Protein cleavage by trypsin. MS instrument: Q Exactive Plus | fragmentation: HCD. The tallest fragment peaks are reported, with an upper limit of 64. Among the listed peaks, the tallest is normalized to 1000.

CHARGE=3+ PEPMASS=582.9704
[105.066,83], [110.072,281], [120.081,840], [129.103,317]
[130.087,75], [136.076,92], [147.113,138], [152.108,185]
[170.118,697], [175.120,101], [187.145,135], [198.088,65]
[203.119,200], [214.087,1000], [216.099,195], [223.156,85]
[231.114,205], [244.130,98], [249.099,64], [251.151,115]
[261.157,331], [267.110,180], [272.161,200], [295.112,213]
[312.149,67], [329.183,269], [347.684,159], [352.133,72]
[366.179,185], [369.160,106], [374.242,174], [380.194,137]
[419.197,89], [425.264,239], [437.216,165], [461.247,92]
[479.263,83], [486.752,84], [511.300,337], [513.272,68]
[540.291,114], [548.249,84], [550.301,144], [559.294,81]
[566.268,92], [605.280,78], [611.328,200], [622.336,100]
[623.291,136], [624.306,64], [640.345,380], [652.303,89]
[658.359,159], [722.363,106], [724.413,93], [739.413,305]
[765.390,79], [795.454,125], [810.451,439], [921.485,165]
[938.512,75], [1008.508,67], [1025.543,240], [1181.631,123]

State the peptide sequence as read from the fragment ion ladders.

Precursor: m/z 582.9704; charge: 3+; neutral mass: 1745.889 Da.

In the y series, reading runs from the C-terminus and begins at water plus a proton (19.018):
y1 147.113: +128.095 = K
y2 261.157: +114.044 = N
y3 374.242: +113.085 = L/I
y4 511.300: +137.058 = H
y5 640.345: +129.045 = E
y6 739.413: +99.068 = V
y7 810.451: +71.038 = A
y8 938.512: +128.061 = Q
y9 1025.543: +87.031 = S
y(n) 1181.631: +156.088 = possibly R, or G + V
From the last y ion to the whole peptide (MH+): 565.27 = residues left unassigned

Beginning at a proton (1.007), read the b ions from the N-terminus:
b2 295.112: +294.105 = possibly F + M(+15.99), or M + Y
b3 352.133: +57.021 = G
b(n) 566.268: +214.135 = possibly L/I + T
b(n) 623.291: +57.023 = G
b(n) 722.363: +99.072 = V

These steps get as far as [gap 294.105]G[gap 214.135]GVSQAVEHLNK, leaving the gaps open. Read L as L or I.

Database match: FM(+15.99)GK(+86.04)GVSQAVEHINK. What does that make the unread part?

FM(+15.99) weighs 294.104, for the gap of 294.105.
K(+86.04) weighs 214.132, for the gap of 214.135.
Whole peptide: calculated 1745.877 Da, measured 1745.889.

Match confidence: probable, 90%
Matched peaks:
147.113  y1
261.157  y2
374.242  y3
511.300  y4
640.345  y5
739.413  y6
810.451  y7
938.512  y8
1025.543  y9
513.272  y9²⁺
1181.631  y11
295.112  b2
352.133  b3
566.268  b4
623.291  b5
312.149  b5²⁺
722.363  b6
129.103  y1-H2O
130.087  y1-NH3
244.130  y2-NH3
622.336  y5-H2O
921.485  y8-NH3
461.247  y8-NH3²⁺
1008.508  y9-NH3
231.114  b2-CH4SO
559.294  b5-CH4SO
605.280  b5-H2O
658.359  b6-CH4SO
198.088  int SQ-H2O
216.099  int SQ
223.156  int HI-CO
249.099  int EH-H2O
251.151  int HI
267.110  int EH
272.161  int GK(+86.04)
329.183  int GK(+86.04)G
366.179  int VEH
380.194  int EHI
419.197  int M(+15.99)GK(+86.04)
437.216  int AVEH
479.263  int VEHI
110.072  immonium H
120.081  immonium F